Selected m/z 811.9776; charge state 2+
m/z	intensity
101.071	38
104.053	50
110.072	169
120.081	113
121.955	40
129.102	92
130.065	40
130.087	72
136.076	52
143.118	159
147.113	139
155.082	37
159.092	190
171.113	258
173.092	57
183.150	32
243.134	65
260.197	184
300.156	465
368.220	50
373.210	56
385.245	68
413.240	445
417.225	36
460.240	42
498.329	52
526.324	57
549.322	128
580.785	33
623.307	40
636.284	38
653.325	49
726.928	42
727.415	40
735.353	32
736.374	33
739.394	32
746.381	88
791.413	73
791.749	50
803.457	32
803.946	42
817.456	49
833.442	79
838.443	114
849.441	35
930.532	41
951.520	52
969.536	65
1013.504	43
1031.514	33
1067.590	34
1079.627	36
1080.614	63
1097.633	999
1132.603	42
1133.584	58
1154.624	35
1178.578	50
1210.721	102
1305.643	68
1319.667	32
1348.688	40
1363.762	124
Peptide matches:
1. GIELIPQVRIEDLK | probable, 90%
Modified residues: none
Calculated mass: 1621.9403 Da
Matched intensity: 60%
Cleavages seen: 6 of 13
Source protein: 1-phosphatidylinositol 4,5-bisphosphate phosphodiesterase (Plcb4, Q91UZ1)
Organism: Mus musculus
Observed mass: 1621.941 Da
Identified fragments: 1097.633: y9, 300.156: b3, 413.240: b4, 171.113: b2, 260.197: y2, 143.118: a2, 147.113: y1, 549.322: y9^2+, 1363.762: b12, 1210.721: y10, 129.102: y1-18, 130.087: y1-17, 385.245: a4, 243.134: IE internal, 1080.614: y9-17, 526.324: b5, 498.329: a5, 726.928: y12^2+, 101.071: imm Q, 1079.627: y9-18

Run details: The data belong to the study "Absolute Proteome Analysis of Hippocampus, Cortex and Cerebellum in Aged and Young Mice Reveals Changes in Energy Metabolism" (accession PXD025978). The sample was prepared from Mus musculus. Sample details: strain: C57BL/10J; extract: SDS lysate, MED FASP LysC and trypsin digest. Peptides were generated by digestion with trypsin. How were the spectra acquired? On Q Exactive HF, using HCD.